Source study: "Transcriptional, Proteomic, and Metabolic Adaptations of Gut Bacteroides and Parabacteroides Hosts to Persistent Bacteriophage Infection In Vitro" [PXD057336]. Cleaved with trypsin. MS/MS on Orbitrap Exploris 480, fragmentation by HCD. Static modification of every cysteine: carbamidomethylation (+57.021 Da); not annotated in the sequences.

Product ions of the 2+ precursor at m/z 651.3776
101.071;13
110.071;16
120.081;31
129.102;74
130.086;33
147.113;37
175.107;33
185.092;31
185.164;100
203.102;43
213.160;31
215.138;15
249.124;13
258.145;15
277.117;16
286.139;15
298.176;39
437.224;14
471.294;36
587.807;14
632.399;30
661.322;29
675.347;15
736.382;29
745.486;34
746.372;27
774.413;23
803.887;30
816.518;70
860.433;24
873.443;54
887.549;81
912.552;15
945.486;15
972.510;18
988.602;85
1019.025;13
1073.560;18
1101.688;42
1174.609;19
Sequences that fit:
  EFLSQIIPNIK [90%]
Formula: C61H100N14O17
Cleavages seen: 4 of 10
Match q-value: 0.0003
Protein: Arginine repressor (argR, A0A3E4IMF2)
Taxon: Bacteroides intestinalis
Observed mass: 1300.741 Da
Residues the ladder does not order: E1-F2, S4-I7, P8-I10
Identified fragments:
| m/z | ion |
|---|---|
| 147.11 | y1 |
| 471.29 | y4 |
| 912.55 | y8 |
| 277.12 | b2 |
| 129.10 | y1-H2O |
| 130.09 | y1-NH3 |
| 249.12 | a2 |
| 101.07 | imm Q |
| 120.08 | imm F |
Apparently also in the isolation window: VLNDKFGILDGLM(ox)TTVHSTTATQK (4+, m/z 652.34): b2 213.16, y7 736.38, b7 774.41, y8 873.44, y9 972.51, y10 1073.56, y11 1174.61